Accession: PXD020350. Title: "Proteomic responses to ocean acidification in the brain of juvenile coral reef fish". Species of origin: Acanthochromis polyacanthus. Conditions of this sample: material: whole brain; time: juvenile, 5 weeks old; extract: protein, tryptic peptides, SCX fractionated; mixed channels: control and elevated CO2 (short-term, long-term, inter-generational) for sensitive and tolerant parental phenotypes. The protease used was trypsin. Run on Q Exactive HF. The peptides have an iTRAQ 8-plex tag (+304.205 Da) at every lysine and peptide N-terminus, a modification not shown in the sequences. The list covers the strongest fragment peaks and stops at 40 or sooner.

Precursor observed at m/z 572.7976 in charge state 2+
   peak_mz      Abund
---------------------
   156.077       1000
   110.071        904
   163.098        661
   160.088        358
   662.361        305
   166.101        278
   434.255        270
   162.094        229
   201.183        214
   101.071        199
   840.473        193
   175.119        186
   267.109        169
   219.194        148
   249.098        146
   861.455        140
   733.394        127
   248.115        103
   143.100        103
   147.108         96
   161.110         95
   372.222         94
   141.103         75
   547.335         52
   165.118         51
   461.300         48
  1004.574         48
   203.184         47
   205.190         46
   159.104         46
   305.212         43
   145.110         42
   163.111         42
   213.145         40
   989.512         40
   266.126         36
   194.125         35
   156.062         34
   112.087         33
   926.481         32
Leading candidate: ELDAQQH (prob. 0.99)
Chemical formula: C41[13C]7H77N14[15N]O17
Calculated monoisotopic mass: 1143.5827 Da
Precursor error: -1.8 ppm
Protein match: hexokinase (A0A3Q1FQF1)
Residues: 913-919
Taxon: Acanthochromis polyacanthus
Measured neutral mass: 1143.581 Da
Order taken from the database: none
Matched peaks: 156.077: y1, 434.255: b1, 547.335: b2, 662.361: b3, 733.394: b4, 861.455: b5, 989.512: b6, 267.109: y2-NH3, 101.071: Imm-Q, 110.071: Imm-H, 305.212: cleaved tag